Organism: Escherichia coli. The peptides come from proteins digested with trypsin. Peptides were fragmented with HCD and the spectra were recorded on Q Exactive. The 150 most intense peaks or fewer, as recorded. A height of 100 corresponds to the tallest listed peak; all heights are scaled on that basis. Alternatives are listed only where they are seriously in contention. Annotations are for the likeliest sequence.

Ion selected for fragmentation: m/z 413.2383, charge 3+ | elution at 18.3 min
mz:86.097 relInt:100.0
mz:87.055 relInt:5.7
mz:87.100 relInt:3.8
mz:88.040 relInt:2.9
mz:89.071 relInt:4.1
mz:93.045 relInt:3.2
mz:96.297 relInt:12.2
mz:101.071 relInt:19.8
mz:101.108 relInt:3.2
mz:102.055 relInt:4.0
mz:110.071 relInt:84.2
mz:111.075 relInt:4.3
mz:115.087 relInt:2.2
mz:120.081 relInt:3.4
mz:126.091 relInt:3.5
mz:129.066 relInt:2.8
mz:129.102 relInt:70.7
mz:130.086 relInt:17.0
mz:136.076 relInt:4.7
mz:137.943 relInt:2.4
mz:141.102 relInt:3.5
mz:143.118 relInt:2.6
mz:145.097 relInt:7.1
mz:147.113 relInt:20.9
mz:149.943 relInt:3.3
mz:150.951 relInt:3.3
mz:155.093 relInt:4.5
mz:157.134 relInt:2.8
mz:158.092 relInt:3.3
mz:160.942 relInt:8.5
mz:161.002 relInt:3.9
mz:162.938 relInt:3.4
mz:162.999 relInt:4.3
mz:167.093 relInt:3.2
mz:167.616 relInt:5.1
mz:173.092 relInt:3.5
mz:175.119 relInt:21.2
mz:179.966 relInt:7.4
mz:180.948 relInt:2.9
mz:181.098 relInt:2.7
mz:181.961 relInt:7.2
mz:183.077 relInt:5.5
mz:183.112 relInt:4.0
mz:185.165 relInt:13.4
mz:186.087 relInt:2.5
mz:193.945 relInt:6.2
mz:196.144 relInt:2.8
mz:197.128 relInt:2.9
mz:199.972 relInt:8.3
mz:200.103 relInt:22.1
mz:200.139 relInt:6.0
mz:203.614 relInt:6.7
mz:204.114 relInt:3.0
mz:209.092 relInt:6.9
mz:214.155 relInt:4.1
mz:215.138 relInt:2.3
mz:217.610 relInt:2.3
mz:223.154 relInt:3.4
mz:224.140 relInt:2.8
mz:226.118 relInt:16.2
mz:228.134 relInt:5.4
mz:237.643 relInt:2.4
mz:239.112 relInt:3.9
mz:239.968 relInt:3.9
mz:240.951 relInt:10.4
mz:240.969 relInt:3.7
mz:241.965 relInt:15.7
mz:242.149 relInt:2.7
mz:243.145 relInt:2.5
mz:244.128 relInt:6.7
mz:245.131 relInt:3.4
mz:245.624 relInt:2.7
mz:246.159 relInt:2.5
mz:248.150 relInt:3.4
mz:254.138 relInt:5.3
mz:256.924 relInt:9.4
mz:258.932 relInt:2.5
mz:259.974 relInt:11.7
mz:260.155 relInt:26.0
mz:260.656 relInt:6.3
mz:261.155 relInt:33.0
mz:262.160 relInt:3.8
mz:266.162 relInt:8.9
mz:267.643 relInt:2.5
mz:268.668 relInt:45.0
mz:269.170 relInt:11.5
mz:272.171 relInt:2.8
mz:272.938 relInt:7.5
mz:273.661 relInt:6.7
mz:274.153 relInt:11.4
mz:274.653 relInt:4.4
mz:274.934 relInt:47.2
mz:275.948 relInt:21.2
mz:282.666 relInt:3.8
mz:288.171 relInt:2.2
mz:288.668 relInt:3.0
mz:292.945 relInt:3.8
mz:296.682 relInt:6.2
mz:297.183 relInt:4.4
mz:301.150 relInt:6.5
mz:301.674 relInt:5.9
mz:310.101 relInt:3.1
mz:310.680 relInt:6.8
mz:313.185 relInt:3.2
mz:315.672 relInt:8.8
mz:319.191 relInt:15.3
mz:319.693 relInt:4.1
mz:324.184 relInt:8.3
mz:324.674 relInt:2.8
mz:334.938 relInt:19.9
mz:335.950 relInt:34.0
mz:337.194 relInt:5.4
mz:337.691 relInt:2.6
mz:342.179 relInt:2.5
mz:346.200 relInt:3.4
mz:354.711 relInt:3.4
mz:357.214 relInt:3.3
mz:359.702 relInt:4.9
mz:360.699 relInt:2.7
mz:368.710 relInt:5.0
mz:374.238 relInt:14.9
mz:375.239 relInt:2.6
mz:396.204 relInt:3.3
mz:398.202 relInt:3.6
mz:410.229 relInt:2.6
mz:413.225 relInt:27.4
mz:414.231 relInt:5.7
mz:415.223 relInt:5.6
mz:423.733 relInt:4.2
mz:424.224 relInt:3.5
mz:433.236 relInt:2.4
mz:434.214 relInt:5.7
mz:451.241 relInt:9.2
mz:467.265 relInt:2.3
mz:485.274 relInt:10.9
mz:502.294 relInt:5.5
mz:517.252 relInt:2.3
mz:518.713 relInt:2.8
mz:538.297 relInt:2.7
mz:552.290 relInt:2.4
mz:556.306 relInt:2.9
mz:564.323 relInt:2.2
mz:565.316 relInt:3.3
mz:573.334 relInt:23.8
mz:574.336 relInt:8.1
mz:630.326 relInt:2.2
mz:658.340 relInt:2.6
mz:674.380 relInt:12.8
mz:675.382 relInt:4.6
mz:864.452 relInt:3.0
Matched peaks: 86.097 (L/I immonium), 87.055 (N immonium), 87.100 (L/I immonium isotope), 101.071 (Q immonium), 101.108 (K immonium), 110.071 (H immonium), 111.075 (H immonium isotope), 129.102 (y1-H2O), 130.086 (y1-NH3), 147.113 (y1), 217.610 (b4-NH3 2+), 243.145 (y2-H2O), 244.128 (y2-NH3), 248.150 (b2-H2O), 261.155 (y2), 262.160 (y2 isotope), 266.162 (b2), 273.661 (b5-H2O 2+), 274.153 (b5-NH3 2+), 274.653 (b5-NH3 2+ isotope), 282.666 (b5 2+), 301.150 (int(TAQ)), 313.185 (int(AQI)), 319.191 (b3-H2O), 324.184 (b6-H2O 2+), 324.674 (b6-NH3 2+), 337.194 (b3), 337.691 (y6 2+), 357.214 (y3-NH3), 359.702 (b7-H2O 2+), 368.710 (b7 2+), 374.238 (y3), 375.239 (y3 isotope), 414.231 (int(LTAQ)), 423.733 (b8-H2O 2+), 424.224 (b8-NH3 2+), 433.236 (b4-H2O), 434.214 (b4-NH3), 451.241 (b4), 485.274 (y4-NH3), 502.294 (y4), 556.306 (y5-NH3), 564.323 (b5), 573.334 (y5), 574.336 (y5 isotope), 674.380 (y6), 675.382 (y6 isotope)
Call: HKANLTAQINK (99%)
Modifications: none; Formula: C53H92N18O16; Calculated monoisotopic mass: 1236.6939 Da; Precursor error: -0.6 ppm; Share of listed intensity explained: 46%; Cleavages seen: 9 of 10; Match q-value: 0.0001; Protein match: Small ribosomal subunit protein bS20 (rpsT, P0A7U9); Position in protein: 75-85; Species: Escherichia coli; Precursor neutral mass: 1236.693 Da; Residues the ladder does not order: H1-K2